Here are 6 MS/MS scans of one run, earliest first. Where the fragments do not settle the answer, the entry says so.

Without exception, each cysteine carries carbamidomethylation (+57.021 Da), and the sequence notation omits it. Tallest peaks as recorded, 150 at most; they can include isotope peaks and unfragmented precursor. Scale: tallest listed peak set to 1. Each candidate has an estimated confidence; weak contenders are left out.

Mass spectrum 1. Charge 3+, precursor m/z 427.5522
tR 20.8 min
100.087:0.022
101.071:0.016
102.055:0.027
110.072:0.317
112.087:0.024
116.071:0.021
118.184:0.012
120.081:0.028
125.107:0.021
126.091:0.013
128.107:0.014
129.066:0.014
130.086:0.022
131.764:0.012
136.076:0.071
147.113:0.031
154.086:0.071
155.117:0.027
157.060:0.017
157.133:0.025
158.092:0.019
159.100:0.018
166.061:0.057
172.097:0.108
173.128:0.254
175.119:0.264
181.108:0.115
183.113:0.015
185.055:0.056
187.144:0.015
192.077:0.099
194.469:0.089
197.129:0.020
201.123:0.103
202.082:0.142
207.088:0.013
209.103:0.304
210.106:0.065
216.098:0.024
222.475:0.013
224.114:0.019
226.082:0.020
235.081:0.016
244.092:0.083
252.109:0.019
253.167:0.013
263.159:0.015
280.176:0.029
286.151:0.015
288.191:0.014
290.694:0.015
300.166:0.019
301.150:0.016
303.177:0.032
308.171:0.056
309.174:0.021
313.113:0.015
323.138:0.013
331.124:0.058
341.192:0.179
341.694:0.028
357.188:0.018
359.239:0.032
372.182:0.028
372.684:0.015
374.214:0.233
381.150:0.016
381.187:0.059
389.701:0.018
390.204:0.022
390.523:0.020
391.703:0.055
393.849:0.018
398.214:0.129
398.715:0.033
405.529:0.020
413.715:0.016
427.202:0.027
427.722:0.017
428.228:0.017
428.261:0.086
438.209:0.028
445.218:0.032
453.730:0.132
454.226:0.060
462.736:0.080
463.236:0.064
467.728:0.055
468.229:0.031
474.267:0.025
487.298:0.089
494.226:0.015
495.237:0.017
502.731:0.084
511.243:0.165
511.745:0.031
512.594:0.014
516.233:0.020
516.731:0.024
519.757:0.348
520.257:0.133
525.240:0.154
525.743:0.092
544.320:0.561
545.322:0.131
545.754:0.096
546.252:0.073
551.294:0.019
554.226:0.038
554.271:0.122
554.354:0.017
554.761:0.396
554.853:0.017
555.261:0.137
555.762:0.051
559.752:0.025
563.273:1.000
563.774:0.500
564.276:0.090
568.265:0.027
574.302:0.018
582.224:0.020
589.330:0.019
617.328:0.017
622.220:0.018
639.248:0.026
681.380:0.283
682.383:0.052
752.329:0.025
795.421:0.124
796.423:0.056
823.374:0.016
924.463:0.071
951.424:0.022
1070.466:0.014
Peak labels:
| m/z | ion |
|---|---|
| 101.071 | Q immonium |
| 102.055 | E immonium |
| 110.072 | H immonium |
| 112.087 | R-NH3 immonium |
| 128.107 | a(1) |
| 158.092 | y(1)-NH3 |
| 175.119 | y(1) |
| 202.082 | internal SN |
| 216.098 | internal NE-CO |
| 224.114 | internal NH-CO |
| 226.082 | internal NE-H2O |
| 244.092 | internal NE |
| 252.109 | internal NH |
| 286.151 | y(2)-NH3 |
| 303.177 | y(2) |
| 308.171 | internal HGI |
| 309.174 | internal HGI iso1 |
| 313.113 | internal SNE-H2O |
| 331.124 | internal SNE |
| 341.192 | y(6)++ |
| 341.694 | y(6)++ iso1 |
| 357.188 | y(3)-NH3 |
| 374.214 | y(3) |
| 381.150 | internal ENH |
| 389.701 | y(7)-NH3++ |
| 398.214 | y(7)++ |
| 398.715 | y(7)++ iso1 |
| 453.730 | y(8)-H2O++ |
| 454.226 | y(8)-NH3++ |
| 462.736 | y(8)++ |
| 463.236 | y(8)++ iso1 |
| 487.298 | y(4) |
| 511.243 | y(9)-NH3++ |
| 511.745 | y(9)-NH3++ iso1 |
| 519.757 | y(9)++ |
| 520.257 | y(9)++ iso1 |
| 544.320 | y(5) |
| 545.322 | y(5) iso1 |
| 554.271 | y(10)-H2O++ |
| 554.761 | y(10)-NH3++ |
| 555.261 | y(10)-NH3++ iso1 |
| 555.762 | y(10)-NH3++ iso2 |
| 563.273 | y(10)++ |
| 563.774 | y(10)++ iso1 |
| 564.276 | y(10)++ iso2 |
| 681.380 | y(6) |
| 682.383 | y(6) iso1 |
| 795.421 | y(7) |
| 796.423 | y(7) iso1 |
| 924.463 | y(8) |
Best hit: [Acetyl]-LSNENHGIAQR
Conf.: high, 90%
Lower-ranked matches: nothing close
Monoisotopic mass: 1279.6269 Da | Bonds covered: 10 of 10

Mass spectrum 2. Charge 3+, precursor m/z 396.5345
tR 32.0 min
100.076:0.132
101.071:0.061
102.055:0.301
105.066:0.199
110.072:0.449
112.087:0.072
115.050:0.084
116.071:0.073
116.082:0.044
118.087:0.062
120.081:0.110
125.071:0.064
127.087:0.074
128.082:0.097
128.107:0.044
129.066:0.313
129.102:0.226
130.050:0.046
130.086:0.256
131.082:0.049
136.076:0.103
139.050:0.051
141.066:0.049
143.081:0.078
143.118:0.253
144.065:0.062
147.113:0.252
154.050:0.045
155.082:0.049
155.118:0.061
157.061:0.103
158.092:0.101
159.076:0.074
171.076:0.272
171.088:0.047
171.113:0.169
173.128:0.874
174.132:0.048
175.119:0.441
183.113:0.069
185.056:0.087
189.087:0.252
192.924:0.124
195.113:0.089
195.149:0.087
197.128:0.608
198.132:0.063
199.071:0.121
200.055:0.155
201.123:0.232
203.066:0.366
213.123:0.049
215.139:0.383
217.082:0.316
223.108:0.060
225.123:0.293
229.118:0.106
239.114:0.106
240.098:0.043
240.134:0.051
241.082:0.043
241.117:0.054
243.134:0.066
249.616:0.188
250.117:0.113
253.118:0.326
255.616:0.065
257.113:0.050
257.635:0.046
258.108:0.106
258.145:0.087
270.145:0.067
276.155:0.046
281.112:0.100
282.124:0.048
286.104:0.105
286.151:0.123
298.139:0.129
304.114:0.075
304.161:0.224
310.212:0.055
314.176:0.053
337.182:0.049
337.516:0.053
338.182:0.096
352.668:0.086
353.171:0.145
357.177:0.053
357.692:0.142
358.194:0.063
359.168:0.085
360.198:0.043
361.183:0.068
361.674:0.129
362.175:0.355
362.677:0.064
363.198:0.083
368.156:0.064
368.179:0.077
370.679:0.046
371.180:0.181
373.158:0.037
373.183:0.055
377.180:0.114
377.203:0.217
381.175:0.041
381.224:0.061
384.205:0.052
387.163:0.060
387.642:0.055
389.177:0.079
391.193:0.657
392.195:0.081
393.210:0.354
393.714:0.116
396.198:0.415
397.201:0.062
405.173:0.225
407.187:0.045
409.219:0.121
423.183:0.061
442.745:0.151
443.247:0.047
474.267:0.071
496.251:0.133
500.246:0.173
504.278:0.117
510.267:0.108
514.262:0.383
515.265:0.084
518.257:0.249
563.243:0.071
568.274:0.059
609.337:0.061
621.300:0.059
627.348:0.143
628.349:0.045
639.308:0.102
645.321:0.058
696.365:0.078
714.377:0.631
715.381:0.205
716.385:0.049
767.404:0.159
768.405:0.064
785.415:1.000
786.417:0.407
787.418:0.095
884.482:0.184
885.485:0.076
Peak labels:
| m/z | ion |
|---|---|
| 102.055 | E immonium |
| 110.072 | H immonium |
| 129.102 | y(1)-H2O |
| 130.086 | y(1)-NH3 |
| 147.113 | y(1) |
| 185.056 | b(2)-H2O |
| 203.066 | b(2) |
| 257.635 | y(4)++ |
| 258.145 | y(2)-H2O |
| 276.155 | y(2) |
| 286.104 | b(3)-H2O |
| 304.114 | b(3) |
| 314.176 | y(5)++ |
| 338.182 | internal SLH |
| 357.692 | y(6)++ |
| 358.194 | y(6)++ iso1 |
| 368.156 | internal HTE |
| 377.203 | y(3) |
| 384.205 | y(7)-H2O++ |
| 393.210 | y(7)++ |
| 393.714 | y(7)++ iso1 |
| 409.219 | internal ASLH |
| 442.745 | y(8)++ |
| 443.247 | y(8)++ iso1 |
| 496.251 | y(4)-H2O |
| 514.262 | y(4) |
| 515.265 | y(4) iso1 |
| 609.337 | y(5)-H2O |
| 627.348 | y(5) |
| 628.349 | y(5) iso1 |
| 696.365 | y(6)-H2O |
| 714.377 | y(6) |
| 715.381 | y(6) iso1 |
| 716.385 | y(6) iso2 |
| 767.404 | y(7)-H2O |
| 768.405 | y(7)-H2O iso1 |
| 785.415 | y(7) |
| 786.417 | y(7) iso1 |
| 787.418 | y(7) iso2 |
| 884.482 | y(8) |
| 885.485 | y(8) iso1 |
Best hit: SN[Deamidated]TVASLHTEK
Conf.: very high, 99%
Lower-ranked matches: nothing close
Monoisotopic mass: 1186.5830 Da | Bonds covered: 9 of 10

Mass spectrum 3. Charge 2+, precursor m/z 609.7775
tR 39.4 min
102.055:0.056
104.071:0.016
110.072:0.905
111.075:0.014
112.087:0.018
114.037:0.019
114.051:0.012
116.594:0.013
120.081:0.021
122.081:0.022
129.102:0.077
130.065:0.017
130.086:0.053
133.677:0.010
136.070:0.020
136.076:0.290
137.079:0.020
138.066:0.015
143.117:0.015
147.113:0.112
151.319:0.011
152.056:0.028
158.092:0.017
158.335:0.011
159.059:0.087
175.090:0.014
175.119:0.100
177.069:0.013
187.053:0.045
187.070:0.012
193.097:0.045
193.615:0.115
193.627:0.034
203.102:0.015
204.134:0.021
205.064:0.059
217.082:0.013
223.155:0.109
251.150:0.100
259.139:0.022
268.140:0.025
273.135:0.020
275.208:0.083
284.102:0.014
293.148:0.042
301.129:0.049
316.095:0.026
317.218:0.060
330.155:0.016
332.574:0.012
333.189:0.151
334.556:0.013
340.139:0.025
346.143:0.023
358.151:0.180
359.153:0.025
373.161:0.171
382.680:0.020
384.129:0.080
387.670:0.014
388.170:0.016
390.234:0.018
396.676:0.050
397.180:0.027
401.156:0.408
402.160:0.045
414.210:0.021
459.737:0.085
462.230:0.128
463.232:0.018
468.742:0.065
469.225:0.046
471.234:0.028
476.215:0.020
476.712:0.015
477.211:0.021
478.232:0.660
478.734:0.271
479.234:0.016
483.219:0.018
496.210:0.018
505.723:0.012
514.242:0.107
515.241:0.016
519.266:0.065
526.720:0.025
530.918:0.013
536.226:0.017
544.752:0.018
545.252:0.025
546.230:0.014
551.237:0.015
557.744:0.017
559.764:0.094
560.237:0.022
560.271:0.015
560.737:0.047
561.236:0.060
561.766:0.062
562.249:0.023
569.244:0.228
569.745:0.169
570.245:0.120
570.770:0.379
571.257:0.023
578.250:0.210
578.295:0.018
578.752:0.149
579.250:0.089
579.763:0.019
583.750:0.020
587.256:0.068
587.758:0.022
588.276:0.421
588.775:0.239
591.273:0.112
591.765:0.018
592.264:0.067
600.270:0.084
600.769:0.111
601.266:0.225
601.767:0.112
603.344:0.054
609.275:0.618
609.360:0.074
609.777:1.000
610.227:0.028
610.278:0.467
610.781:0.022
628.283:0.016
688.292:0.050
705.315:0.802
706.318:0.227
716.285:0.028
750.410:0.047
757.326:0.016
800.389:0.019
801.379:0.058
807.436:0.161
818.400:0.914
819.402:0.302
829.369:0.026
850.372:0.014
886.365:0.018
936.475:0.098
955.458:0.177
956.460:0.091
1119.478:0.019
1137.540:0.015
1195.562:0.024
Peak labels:
| m/z | ion |
|---|---|
| 102.055 | E immonium |
| 110.072 | H immonium |
| 111.075 | H immonium iso1 |
| 112.087 | R-NH3 immonium |
| 136.076 | Y immonium |
| 137.079 | Y immonium iso1 |
| 158.092 | y(1)-NH3 |
| 175.119 | y(1) |
| 187.070 | internal EG |
| 223.155 | internal HL-CO |
| 251.150 | internal HL |
| 259.139 | y(2)-NH3 |
| 273.135 | internal YH-CO |
| 301.129 | internal YH |
| 333.189 | y(3) |
| 373.161 | a(3) |
| 401.156 | b(3) |
| 402.160 | b(3) iso1 |
| 414.210 | internal YHL |
| 462.230 | y(4) |
| 463.232 | y(4) iso1 |
| 469.225 | y(8)-H2O++ |
| 478.232 | y(8)++ |
| 478.734 | y(8)++ iso1 |
| 479.234 | y(8)++ iso2 |
| 514.242 | b(4) |
| 515.241 | b(4) iso1 |
| 559.764 | y(9)++ |
| 560.271 | y(9)++ iso1 |
| 591.273 | y(5) |
| 600.769 | precursor-H2O++ |
| 601.266 | precursor-NH3++ |
| 601.767 | precursor-NH3++ iso1 |
| 609.777 | precursor++ |
| 610.278 | precursor++ iso1 |
| 610.781 | precursor++ iso2 |
| 628.283 | b(5) |
| 688.292 | y(6)-NH3 |
| 705.315 | y(6) |
| 706.318 | y(6) iso1 |
| 757.326 | b(6) |
| 800.389 | y(7)-H2O |
| 801.379 | y(7)-NH3 |
| 818.400 | y(7) |
| 819.402 | y(7) iso1 |
| 886.365 | b(7) |
| 955.458 | y(8) |
| 956.460 | y(8) iso1 |
Best hit: [Carbamyl]-GYHLNEEGTR
Conf.: very high, 99%
Lower-ranked matches: nothing close
Monoisotopic mass: 1217.5425 Da | Bonds covered: 8 of 9

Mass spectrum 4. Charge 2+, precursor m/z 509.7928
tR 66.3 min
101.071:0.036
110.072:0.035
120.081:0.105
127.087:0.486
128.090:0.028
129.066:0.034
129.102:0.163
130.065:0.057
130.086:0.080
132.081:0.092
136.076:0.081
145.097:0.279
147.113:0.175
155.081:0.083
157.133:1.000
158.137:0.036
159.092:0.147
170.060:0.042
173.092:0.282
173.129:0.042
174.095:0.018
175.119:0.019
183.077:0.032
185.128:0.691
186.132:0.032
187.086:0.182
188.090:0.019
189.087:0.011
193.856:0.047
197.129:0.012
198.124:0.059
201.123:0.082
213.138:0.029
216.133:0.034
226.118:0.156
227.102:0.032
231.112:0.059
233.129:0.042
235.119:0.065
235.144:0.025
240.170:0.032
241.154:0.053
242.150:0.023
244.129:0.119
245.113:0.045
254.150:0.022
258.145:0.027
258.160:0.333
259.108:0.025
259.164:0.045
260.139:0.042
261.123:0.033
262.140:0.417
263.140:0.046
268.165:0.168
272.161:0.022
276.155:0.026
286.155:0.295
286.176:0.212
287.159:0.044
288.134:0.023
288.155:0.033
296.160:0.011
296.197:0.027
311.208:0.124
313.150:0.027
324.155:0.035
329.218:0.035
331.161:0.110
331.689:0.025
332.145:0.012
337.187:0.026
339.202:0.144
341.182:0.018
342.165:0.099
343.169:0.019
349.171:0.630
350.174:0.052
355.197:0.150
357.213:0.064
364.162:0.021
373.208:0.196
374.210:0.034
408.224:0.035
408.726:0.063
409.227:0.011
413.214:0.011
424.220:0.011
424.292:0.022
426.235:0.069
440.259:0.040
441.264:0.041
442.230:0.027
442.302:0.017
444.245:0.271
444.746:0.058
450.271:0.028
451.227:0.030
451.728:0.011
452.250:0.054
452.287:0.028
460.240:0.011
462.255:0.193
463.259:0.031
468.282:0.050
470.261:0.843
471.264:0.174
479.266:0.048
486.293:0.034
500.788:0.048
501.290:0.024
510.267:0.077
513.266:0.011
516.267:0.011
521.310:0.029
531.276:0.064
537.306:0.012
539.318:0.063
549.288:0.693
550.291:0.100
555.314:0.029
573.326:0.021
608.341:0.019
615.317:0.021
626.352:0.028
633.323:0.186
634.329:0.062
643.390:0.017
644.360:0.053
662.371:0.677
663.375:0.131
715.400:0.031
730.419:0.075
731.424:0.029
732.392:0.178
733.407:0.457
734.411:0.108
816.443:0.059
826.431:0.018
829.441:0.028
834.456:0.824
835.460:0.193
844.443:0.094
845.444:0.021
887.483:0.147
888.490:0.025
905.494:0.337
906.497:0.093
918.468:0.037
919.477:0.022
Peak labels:
| m/z | ion |
|---|---|
| 129.102 | y(1)-H2O |
| 130.086 | y(1)-NH3 |
| 145.097 | internal AT-CO |
| 147.113 | y(1) |
| 155.081 | internal AT-H2O |
| 157.133 | a(2) |
| 158.137 | a(2) iso1 |
| 173.092 | internal AT |
| 173.129 | internal LS-CO |
| 174.095 | internal AT iso1 |
| 185.128 | b(2) |
| 186.132 | b(2) iso1 |
| 201.123 | internal LS |
| 244.129 | y(2)-H2O |
| 245.113 | y(2)-NH3 |
| 254.150 | internal ALS-H2O |
| 262.140 | y(2) |
| 268.165 | b(3)-H2O |
| 272.161 | internal ALS |
| 286.176 | b(3) |
| 288.155 | internal SLS |
| 329.218 | a(4) |
| 331.161 | y(3)-H2O |
| 331.689 | y(6)++ |
| 332.145 | y(3)-NH3 |
| 339.202 | b(4)-H2O |
| 349.171 | y(3) |
| 350.174 | y(3) iso1 |
| 357.213 | b(4) |
| 373.208 | internal TALS |
| 374.210 | internal TALS iso1 |
| 408.726 | y(8)-H2O++ |
| 409.227 | y(8)-H2O++ iso1 |
| 444.245 | y(4)-H2O |
| 452.287 | b(5)-H2O |
| 462.255 | y(4) |
| 463.259 | y(4) iso1 |
| 500.788 | precursor-H2O++ |
| 501.290 | precursor-H2O++ iso1 |
| 531.276 | y(5)-H2O |
| 539.318 | b(6)-H2O |
| 549.288 | y(5) |
| 550.291 | y(5) iso1 |
| 644.360 | y(6)-H2O |
| 662.371 | y(6) |
| 663.375 | y(6) iso1 |
| 715.400 | y(7)-H2O |
| 733.407 | y(7) |
| 734.411 | y(7) iso1 |
| 816.443 | y(8)-H2O |
| 834.456 | y(8) |
| 835.460 | y(8) iso1 |
| 887.483 | y(9)-H2O |
| 888.490 | y(9)-H2O iso1 |
| 905.494 | y(9) |
| 906.497 | y(9) iso1 |
Best hit: LATALSLSN[Deamidated]K
Conf.: very high, 99%
Lower-ranked matches: nothing close
Monoisotopic mass: 1017.5706 Da | Bonds covered: 9 of 9

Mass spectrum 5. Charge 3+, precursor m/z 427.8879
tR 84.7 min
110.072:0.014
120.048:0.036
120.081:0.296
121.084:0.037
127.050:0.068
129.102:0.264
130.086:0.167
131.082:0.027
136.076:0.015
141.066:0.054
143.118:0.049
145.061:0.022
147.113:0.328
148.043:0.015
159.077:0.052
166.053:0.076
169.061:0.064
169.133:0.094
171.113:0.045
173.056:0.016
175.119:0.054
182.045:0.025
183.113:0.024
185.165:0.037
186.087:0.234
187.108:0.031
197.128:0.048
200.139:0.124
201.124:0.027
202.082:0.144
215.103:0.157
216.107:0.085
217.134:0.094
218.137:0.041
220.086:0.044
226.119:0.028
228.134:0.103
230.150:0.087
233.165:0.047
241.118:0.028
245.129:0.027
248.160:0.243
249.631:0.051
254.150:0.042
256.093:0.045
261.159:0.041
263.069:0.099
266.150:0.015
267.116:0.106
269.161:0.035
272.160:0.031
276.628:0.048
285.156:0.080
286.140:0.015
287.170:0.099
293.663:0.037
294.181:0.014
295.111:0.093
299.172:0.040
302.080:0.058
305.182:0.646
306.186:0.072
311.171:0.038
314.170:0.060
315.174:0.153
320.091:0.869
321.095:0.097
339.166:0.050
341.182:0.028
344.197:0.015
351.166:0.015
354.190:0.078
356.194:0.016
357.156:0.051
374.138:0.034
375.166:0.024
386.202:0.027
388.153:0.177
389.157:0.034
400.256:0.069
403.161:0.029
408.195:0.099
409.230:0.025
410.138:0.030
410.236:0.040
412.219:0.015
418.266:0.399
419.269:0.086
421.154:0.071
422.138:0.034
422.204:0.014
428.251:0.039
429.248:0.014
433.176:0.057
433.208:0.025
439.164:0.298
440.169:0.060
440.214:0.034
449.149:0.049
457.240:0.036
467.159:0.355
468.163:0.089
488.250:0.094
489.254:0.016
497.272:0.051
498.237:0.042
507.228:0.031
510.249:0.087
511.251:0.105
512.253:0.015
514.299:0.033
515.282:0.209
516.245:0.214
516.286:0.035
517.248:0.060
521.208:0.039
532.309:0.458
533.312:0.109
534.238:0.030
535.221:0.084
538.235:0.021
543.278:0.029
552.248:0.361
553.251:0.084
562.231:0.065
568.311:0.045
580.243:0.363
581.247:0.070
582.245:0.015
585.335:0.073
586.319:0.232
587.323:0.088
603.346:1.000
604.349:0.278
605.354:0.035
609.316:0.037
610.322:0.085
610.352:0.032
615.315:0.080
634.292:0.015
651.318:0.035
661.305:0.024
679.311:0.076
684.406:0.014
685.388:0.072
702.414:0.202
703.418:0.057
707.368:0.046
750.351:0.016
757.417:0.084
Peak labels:
| m/z | ion |
|---|---|
| 120.081 | F immonium |
| 121.084 | F immonium iso1 |
| 129.102 | y(1)-H2O |
| 130.086 | y(1)-NH3 |
| 131.082 | internal GT-CO |
| 141.066 | internal GT-H2O |
| 143.118 | internal VA-CO |
| 145.061 | a(2) |
| 147.113 | y(1) |
| 159.077 | internal GT |
| 171.113 | internal VA |
| 173.056 | b(2) |
| 186.087 | internal AN |
| 200.139 | internal NL-CO |
| 201.124 | y(4)-NH3++ |
| 228.134 | internal NL |
| 230.150 | y(2)-H2O |
| 233.165 | internal FL-CO |
| 248.160 | y(2) |
| 254.150 | internal LGT-H2O |
| 256.093 | b(3)-CH4SO |
| 261.159 | internal FL |
| 263.069 | internal DM[Oxidation] |
| 267.116 | internal M[Oxidation]F-CO |
| 272.160 | internal LGT |
| 285.156 | internal VAN |
| 287.170 | y(3)-H2O |
| 293.663 | y(6)-NH3++ |
| 295.111 | internal M[Oxidation]F |
| 299.172 | internal ANL |
| 302.080 | b(3)-H2O |
| 305.182 | y(3) |
| 306.186 | y(3) iso1 |
| 320.091 | b(3) |
| 321.095 | b(3) iso1 |
| 356.194 | internal ANLG |
| 386.202 | internal NLGT |
| 400.256 | y(4)-H2O |
| 403.161 | b(4)-CH4SO |
| 408.195 | internal M[Oxidation]FL |
| 410.138 | internal DM[Oxidation]F |
| 418.266 | y(4) |
| 419.269 | y(4) iso1 |
| 439.164 | a(4) |
| 440.169 | a(4) iso1 |
| 449.149 | b(4)-H2O |
| 467.159 | b(4) |
| 468.163 | b(4) iso1 |
| 514.299 | y(5)-H2O |
| 515.282 | y(5)-NH3 |
| 516.245 | b(5)-CH4SO |
| 516.286 | y(5)-NH3 iso1 |
| 517.248 | b(5)-CH4SO iso1 |
| 532.309 | y(5) |
| 533.312 | y(5) iso1 |
| 552.248 | a(5) |
| 553.251 | a(5) iso1 |
| 562.231 | b(5)-H2O |
| 580.243 | b(5) |
| 581.247 | b(5) iso1 |
| 582.245 | b(5) iso2 |
| 585.335 | y(6)-H2O |
| 586.319 | y(6)-NH3 |
| 587.323 | y(6)-NH3 iso1 |
| 603.346 | y(6) |
| 604.349 | y(6) iso1 |
| 605.354 | y(6) iso2 |
| 615.315 | b(6)-CH4SO |
| 651.318 | a(6) |
| 661.305 | b(6)-H2O |
| 679.311 | b(6) |
| 684.406 | y(7)-H2O |
| 685.388 | y(7)-NH3 |
| 702.414 | y(7) |
| 703.418 | y(7) iso1 |
| 750.351 | b(7) |
Best hit: GDM[Oxidation]FLVANLGTK
Conf.: very high, 99%
Lower-ranked matches: nothing close
Monoisotopic mass: 1280.6435 Da | Bonds covered: 10 of 11

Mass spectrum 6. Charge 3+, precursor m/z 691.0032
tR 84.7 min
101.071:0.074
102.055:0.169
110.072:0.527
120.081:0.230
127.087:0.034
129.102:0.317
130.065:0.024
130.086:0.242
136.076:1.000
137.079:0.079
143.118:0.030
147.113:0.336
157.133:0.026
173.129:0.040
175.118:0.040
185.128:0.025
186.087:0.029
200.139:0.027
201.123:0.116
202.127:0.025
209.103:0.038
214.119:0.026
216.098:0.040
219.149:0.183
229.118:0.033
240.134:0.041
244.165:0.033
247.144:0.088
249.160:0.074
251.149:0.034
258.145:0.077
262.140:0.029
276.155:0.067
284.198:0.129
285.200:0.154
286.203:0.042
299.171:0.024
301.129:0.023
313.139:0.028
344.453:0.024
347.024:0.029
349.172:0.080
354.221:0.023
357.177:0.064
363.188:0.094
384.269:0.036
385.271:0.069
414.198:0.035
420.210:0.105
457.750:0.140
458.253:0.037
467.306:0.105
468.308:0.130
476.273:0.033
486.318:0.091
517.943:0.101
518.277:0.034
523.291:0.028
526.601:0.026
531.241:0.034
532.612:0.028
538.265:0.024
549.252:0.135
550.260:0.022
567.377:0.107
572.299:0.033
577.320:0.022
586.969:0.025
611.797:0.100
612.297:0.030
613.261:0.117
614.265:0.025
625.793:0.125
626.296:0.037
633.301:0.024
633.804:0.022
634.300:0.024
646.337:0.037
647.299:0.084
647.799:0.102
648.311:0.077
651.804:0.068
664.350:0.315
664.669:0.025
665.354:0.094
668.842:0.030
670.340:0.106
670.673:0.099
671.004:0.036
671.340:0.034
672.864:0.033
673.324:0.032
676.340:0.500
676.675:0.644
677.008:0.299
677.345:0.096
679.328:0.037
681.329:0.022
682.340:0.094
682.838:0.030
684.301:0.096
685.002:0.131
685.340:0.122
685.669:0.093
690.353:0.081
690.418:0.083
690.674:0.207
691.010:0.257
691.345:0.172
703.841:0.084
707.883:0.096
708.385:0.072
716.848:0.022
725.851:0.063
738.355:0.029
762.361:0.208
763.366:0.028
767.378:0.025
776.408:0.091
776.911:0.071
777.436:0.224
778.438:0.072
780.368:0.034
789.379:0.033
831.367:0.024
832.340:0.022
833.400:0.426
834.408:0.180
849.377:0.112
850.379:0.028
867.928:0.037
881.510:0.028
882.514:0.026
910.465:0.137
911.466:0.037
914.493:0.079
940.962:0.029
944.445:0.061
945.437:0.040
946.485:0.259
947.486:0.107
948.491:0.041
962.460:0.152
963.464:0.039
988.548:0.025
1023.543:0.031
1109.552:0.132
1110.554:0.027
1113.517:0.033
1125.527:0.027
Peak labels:
| m/z | ion |
|---|---|
| 101.071 | Q immonium |
| 102.055 | E immonium |
| 120.081 | F immonium |
| 129.102 | y(1)-H2O |
| 130.086 | y(1)-NH3 |
| 136.076 | Y immonium |
| 137.079 | Y immonium iso1 |
| 147.113 | y(1) |
| 219.149 | a(2) |
| 247.144 | b(2) |
| 262.140 | y(2) |
| 299.171 | internal IAN |
| 349.172 | y(3) |
| 414.198 | internal ANVE |
| 420.210 | y(4) |
| 531.241 | y(5)-H2O |
| 549.252 | y(5) |
| 550.260 | y(5) iso1 |
| 668.842 | y(12)++ |
| 685.002 | precursor-H2O+++ |
| 685.340 | precursor-H2O+++ iso1 |
| 685.669 | precursor-H2O+++ iso2 |
| 762.361 | y(7) |
| 763.366 | y(7) iso1 |
| 831.367 | b(8)-H2O |
| 832.340 | b(8)-NH3 |
| 833.400 | y(8) |
| 834.408 | y(8) iso1 |
| 849.377 | b(8) |
| 850.379 | b(8) iso1 |
| 944.445 | b(9)-H2O |
| 946.485 | y(9) |
| 947.486 | y(9) iso1 |
| 948.491 | y(9) iso2 |
| 962.460 | b(9) |
| 963.464 | b(9) iso1 |
| 1109.552 | y(10) |
| 1110.554 | y(10) iso1 |
| 1125.527 | b(10) |
Best hit: FVSQTN[Deamidated]GNLYIANVEASDK
Conf.: moderate, 80%
Lower-ranked matches: FVSQ[Deamidated]TNGNLYIANVEASDK - very low, 10%; FVSQTNGN[Deamidated]LYIANVEASDK - very low, 10%
The peaks do not settle the modification site.

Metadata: Sample species: Homo sapiens. Sample conditions: extract: depleted plasma, basic reversed-phase peptide fraction; fraction: 1. Proteins were digested with trypsin. Fragmentation method: HCD.